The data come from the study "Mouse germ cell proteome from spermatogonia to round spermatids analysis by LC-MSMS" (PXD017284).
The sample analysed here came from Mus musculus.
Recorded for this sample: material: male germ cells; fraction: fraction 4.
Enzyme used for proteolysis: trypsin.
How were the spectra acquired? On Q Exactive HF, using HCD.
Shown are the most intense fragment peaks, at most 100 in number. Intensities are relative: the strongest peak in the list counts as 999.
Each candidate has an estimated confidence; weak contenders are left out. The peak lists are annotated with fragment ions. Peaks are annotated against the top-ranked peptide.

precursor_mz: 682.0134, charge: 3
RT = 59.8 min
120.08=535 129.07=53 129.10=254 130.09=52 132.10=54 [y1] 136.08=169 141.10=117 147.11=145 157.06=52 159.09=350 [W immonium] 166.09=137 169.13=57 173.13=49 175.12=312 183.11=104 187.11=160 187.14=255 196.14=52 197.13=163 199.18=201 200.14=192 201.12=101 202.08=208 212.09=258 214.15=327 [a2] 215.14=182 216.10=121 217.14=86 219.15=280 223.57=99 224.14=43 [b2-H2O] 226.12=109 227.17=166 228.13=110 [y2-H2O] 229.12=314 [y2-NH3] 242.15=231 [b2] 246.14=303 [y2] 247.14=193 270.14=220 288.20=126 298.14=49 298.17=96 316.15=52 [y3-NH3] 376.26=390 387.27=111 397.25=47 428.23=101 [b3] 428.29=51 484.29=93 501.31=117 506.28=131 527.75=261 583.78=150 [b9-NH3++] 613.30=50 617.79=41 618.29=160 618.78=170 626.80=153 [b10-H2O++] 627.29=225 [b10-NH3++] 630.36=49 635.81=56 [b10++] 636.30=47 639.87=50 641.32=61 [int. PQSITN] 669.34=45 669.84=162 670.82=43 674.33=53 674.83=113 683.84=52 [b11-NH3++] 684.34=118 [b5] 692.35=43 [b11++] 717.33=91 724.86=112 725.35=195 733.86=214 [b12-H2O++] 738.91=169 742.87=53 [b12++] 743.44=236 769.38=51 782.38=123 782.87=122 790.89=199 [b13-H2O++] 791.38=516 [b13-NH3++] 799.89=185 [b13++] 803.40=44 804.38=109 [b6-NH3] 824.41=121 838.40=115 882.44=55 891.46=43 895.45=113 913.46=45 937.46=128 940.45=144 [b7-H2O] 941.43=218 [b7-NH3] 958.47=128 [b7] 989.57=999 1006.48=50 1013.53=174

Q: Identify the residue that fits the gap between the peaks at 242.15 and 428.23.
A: The match is tryptophan (W): gap 186.08, residue mass 186.08.

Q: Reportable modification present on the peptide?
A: No reportable modification.

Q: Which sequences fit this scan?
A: QLWQQHHPQSITNLSNL
Confidence in the match: 99%

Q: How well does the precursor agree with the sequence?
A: Error in ppm: -5.0 (calculated m/z 682.0168).

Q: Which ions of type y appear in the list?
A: y1 and y2.

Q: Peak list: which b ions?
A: b2, b3, b5, b7, b10, b11, b12 and b13.

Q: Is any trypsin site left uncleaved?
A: No missed cleavages.